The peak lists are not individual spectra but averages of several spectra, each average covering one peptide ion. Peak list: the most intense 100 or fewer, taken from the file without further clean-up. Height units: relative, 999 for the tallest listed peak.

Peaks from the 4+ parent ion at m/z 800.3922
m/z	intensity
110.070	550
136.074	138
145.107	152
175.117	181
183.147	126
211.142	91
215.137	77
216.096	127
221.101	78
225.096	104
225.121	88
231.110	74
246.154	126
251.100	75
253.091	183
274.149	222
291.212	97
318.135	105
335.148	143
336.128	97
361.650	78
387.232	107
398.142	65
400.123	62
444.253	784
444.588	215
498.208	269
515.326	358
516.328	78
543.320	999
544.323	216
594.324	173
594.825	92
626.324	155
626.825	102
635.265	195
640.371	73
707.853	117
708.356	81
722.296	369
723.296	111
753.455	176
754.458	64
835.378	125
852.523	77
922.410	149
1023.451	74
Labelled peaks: [(175.12, "y1"), (335.15, "y2"), (498.21, "y3"), (635.27, "y4"), (318.14, "y4++"), (722.30, "y5"), (361.65, "y5++"), (835.38, "y6"), (922.41, "y7"), (1023.45, "y8"), (274.15, "b1"), (387.23, "b2"), (444.25, "b3"), (543.32, "b4"), (640.37, "b5"), (753.46, "b6"), (852.52, "b7"), (626.32, "b10++"), (707.85, "b11++"), (246.15, "a1"), (515.33, "a4"), (183.15, "int(PI-CO)"), (211.14, "int(PI)"), (215.14, "int(LT)"), (216.10, "int(NT)"), (225.10, "int(SH)"), (253.09, "int(HD)"), (400.12, "int(M[Oxidation]HD)"), (110.07, "imm(H)"), (136.07, "imm(Y)"), (145.11, "whole tag"), (516.33, "a4 isotope"), (544.32, "b4 isotope"), (626.83, "b10++ isotope"), (708.36, "b11++ isotope"), (723.30, "y5 isotope"), (754.46, "b6 isotope")]
ID: [iTRAQ4plex]-ELGVPIVM[Oxidation]HDYLTGGFTANTSLSHYC[Carbamidomethyl]R - very high, 99%
Mods: an iTRAQ 4-plex tag on the N-terminus, oxidation on M8 and carbamidomethylation on C26
Calculated mass: 3197.5396 Da
Source protein: Ribulose bisphosphate carboxylase large chain (rbcL, O03042)
Species: Arabidopsis thaliana

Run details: Biological source: Arabidopsis thaliana. The technique used to fragment the peptides was HCD.